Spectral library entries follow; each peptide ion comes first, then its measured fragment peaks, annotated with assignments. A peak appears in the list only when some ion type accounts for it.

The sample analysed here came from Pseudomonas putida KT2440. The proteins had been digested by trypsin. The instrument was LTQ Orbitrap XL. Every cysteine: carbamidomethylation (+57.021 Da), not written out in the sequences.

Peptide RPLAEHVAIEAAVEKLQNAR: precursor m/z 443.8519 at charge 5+
352.694 44 b6++
365.219 14 y6++
402.229 42 b7++
420.739 21 y7-H2O++
429.743 17 y7++
437.749 100 b8++
479.278 32 y8++
488.258 16 y4
494.289 21 b9++
514.799 15 y9++
558.812 29 b10++
594.330 8 b11++
601.340 34 y5
704.385 9 b6
729.438 8 y6
Probability correct: 99%